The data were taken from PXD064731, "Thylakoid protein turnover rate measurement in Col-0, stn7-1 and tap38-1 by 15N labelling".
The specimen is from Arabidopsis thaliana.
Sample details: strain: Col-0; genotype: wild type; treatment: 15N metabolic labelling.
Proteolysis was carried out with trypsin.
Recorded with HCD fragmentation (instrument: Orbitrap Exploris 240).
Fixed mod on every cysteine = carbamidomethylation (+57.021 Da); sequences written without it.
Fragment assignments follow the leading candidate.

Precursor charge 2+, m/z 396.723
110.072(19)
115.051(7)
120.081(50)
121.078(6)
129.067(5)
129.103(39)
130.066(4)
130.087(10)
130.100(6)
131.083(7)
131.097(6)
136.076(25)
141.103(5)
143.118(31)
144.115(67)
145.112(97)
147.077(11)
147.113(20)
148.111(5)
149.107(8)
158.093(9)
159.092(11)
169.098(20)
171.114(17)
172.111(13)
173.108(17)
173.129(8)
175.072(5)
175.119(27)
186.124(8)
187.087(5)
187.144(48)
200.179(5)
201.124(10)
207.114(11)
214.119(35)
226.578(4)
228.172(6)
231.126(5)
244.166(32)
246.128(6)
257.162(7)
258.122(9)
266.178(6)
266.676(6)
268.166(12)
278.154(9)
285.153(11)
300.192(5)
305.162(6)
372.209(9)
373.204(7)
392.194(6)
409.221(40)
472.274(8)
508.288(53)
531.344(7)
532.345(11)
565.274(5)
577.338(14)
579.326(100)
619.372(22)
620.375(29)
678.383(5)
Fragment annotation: y5 at 579.326, y4 at 508.288, immonium F at 120.081, y3 at 409.221, b3 at 214.119, y1 at 175.119, b4 at 285.153, y1-17 at 158.093, a3 at 186.124, b2 at 115.051, a4 at 257.162, y2-17 at 305.162, y3-17 at 392.194
Potential peptides:
1) GGVAVSFR, probability 99%
PTMs: none; Formula: C35H57N11O10; Calculated mass: 791.4290 Da; Explained intensity: 32%; Bond coverage: 5 of 7; Observed mass: 791.431 Da; Residues whose order the peaks leave open: S6-F7